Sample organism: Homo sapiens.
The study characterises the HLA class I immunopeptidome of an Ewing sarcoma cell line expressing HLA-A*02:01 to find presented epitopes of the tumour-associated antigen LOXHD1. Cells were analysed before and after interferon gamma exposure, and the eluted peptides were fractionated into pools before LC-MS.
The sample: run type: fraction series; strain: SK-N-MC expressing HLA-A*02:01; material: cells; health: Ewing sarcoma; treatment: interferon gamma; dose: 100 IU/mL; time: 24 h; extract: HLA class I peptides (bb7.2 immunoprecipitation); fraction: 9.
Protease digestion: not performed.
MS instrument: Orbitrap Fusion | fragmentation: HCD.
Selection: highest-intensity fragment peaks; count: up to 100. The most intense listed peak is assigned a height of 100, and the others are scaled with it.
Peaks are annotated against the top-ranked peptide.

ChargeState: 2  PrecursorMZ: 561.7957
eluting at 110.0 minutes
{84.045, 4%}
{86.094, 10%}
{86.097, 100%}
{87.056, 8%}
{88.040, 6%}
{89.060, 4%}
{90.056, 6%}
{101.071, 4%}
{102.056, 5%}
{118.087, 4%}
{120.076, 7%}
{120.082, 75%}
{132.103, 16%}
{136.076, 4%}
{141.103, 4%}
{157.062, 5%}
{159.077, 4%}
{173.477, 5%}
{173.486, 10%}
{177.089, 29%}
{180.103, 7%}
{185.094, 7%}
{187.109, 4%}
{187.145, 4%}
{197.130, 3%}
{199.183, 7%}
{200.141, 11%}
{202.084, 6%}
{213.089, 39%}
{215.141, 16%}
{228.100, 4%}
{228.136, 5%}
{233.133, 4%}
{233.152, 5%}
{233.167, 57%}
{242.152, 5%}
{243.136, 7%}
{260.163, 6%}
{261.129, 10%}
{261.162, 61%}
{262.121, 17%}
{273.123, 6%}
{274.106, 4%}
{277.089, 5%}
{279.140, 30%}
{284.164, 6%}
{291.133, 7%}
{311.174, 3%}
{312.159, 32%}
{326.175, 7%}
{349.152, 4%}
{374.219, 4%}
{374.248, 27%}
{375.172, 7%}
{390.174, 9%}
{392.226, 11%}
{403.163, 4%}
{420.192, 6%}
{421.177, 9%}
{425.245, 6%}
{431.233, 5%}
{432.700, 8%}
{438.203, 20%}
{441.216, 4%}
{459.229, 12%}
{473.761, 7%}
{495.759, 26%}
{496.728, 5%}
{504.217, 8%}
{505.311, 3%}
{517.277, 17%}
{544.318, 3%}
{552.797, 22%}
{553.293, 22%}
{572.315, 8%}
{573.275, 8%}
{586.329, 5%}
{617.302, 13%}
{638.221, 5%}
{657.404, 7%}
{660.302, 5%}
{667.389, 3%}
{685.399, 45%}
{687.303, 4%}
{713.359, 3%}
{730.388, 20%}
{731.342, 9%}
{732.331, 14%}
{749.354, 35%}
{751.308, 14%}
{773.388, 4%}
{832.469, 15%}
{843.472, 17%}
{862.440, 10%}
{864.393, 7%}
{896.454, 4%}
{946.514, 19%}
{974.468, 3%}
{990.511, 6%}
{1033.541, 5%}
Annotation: 90.056 (y1 +A), 177.089 (y2 +S), 291.133 (y3 +N), 438.203 (y4 +F), 749.354 (y7 +PDV), 862.440 (y8 +L), 261.162 (b2 +FL), 374.248 (b3 +L), 586.329 (b5 +PD), 685.399 (b6 +V), 832.469 (b7 +F), 946.514 (b8 +N), 1033.541 (b9 +S), 159.077 (y2-H2O), 273.123 (y3-H2O), 274.106 (y3-NH3), 420.192 (y4-H2O), 421.177 (y4-NH3), 731.342 (y7-H2O), 732.331 (y7-NH3), 667.389 (b6-H2O), 233.167 (a2), 657.404 (a6), 552.797 (precursor-H2O²⁺), 553.293 (precursor-NH3²⁺), 185.094 (int PD-CO), 202.084 (int NS), 213.089 (int PD), 262.121 (int FN), 312.159 (int PDV), 326.175 (int LPD), 349.152 (int FNS), 425.245 (int LPDV), 459.229 (int PDVF), 573.275 (int PDVFN), 660.302 (int PDVFNS), 86.097 (immonium L/I), 87.056 (immonium N), 88.040 (immonium D), 120.082 (immonium F)
Matches:
1. FLLPDVFNSA | almost certain
PTMs: none
Elemental formula: C54H79N11O15
Calculated monoisotopic mass: 1121.5757 Da
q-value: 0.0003
Order not shown by the fragments: F1-L2, P4-D5